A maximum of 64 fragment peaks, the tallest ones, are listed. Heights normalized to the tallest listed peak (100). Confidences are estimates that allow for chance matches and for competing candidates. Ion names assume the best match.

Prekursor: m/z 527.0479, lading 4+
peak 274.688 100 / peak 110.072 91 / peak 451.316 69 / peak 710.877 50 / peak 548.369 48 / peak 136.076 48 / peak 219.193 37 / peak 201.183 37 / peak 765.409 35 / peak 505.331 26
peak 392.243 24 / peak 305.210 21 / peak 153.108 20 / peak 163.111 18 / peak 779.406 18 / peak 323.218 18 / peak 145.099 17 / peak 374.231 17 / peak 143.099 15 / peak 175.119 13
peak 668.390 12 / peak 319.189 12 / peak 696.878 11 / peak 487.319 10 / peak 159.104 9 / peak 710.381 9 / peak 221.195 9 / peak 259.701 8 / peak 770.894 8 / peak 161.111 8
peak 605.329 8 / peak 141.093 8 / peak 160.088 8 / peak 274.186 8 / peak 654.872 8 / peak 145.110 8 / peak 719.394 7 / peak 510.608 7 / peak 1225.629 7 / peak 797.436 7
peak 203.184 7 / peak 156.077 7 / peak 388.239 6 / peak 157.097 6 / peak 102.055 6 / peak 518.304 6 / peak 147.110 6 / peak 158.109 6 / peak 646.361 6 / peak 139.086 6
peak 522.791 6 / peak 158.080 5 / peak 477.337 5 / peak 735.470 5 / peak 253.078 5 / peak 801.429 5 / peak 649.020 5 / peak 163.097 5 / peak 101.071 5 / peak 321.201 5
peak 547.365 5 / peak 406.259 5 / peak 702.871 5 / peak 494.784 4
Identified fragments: y1 +K[+304.2054] = 451.32, y2 +P = 548.37, y2 2+ = 274.69, y8 2+ = 654.87, y9 2+ +E = 719.39, b1 +[+304.2054]-S = 392.24, b2 +L = 505.33, b3 +Y = 668.39, b4 +E = 797.44, b7 2+ +QQR = 605.33, b9 2+ +PN = 710.88, b10 2+ +H = 779.41, y6-NH3 2+ = 518.30, y8-NH3 2+ = 646.36, y9-H2O 2+ = 710.38, b2-H2O = 487.32, b10-NH3 2+ = 770.89, a2 = 477.34, precursor-NH3 4+ = 522.79, immonium Q = 101.07, immonium E = 102.06, immonium H = 110.07, immonium Y = 136.08, intact tag = 305.21
Top hit: [+304.2054]-SLYEQQRPNHPK[+304.2054]
How sure: 0.99
PTMs: an iTRAQ 8-plex tag on the N-terminus and an iTRAQ 8-plex tag on K12 | Elemental formula: C79[13C]14H149N27[15N]2O26 | Error: -0.7 ppm | Matched intensity: 58% | Bonds covered: 8 of 11 | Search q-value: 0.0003 | Precursor neutral mass: 2104.162 Da

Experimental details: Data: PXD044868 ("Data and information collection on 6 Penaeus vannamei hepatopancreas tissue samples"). Organism: Penaeus vannamei. Sample conditions: material: hepatopancreas; treatment: white spot syndrome virus infection; time: 12 h post infection. Digestion: trypsin. The instrument in this experiment was Q Exactive HF.